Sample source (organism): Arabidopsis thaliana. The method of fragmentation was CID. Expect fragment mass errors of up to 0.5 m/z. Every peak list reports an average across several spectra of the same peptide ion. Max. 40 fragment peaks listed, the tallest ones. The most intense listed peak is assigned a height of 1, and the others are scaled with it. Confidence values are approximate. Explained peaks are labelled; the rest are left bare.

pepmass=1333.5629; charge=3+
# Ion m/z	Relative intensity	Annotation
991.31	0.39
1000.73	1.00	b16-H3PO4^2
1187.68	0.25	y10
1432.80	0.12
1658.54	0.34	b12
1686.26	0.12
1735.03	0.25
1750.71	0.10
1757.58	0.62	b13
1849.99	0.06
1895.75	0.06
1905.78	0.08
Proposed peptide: [Dimethyl]-HHQFS[Phospho]S[Phospho]DDEEEEVDEPNQDINEELLSLVETQK[Dimethyl]
Assignment confidence: 25%
Alternatives: [Dimethyl]-HHQFSS[Phospho]DDEEEEVDEPNQDINEELLS[Phospho]LVETQK[Dimethyl], 10%; [Dimethyl]-HHQFS[Phospho]SDDEEEEVDEPNQDINEELLS[Phospho]LVETQK[Dimethyl], 10%; [Dimethyl]-HHQFSS[Phospho]DDEEEEVDEPNQDINEELLSLVET[Phospho]QK[Dimethyl], 5%
Positional isomers that this scan does not fully resolve.